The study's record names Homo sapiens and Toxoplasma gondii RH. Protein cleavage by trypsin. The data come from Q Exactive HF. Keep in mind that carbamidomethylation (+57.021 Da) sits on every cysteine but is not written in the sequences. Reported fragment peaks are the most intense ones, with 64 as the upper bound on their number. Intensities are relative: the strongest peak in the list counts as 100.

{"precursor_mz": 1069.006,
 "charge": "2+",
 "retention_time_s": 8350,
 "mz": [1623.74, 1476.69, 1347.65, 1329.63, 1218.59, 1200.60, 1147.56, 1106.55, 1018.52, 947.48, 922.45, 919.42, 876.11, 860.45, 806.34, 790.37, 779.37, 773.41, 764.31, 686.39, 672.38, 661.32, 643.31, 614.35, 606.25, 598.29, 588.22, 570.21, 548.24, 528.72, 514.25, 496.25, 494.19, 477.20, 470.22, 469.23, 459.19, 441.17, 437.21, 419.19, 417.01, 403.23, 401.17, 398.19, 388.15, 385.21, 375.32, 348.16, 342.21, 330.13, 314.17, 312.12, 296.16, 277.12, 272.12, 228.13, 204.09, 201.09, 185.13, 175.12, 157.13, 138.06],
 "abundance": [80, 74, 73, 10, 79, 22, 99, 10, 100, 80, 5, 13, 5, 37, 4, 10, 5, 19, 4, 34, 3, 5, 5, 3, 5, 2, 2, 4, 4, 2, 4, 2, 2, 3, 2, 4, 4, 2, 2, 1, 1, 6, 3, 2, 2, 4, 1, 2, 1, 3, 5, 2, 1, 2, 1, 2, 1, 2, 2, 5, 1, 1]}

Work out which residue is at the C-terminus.
Arginine, i.e. R.

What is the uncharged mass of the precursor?
It comes to 2135.997 Da, via (m/z − 1.00728) × 2.

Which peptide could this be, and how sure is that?
  ALEAEFEEAEASSSPSVLDR	0.99

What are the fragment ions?
157.13  a2
175.12  y1
185.13  b2
201.09  EA internal
272.12  AEA internal
277.12  EF internal
296.16  b3-H2O
312.12  EAE-H2O internal
314.17  b3
330.13  EAE internal
348.16  AEF internal
385.21  b4
401.17  EAEA internal
403.23  y3
477.20  EAEF internal
496.25  b5-H2O
514.25  b5
643.31  b6-H2O
661.32  b6
686.39  y6
773.41  y7
790.37  b7
860.45  y8
919.42  b8
947.48  y9
1018.52  y10
1147.56  y11
1200.60  y12-H2O
1218.59  y12
1329.63  y13-H2O
1347.65  y13
1476.69  y14
1623.74  y15

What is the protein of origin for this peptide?
Calreticulin family protein (TGRH88_049850, A0A7J6JVL0, Toxoplasma gondii), residues 504 to 523.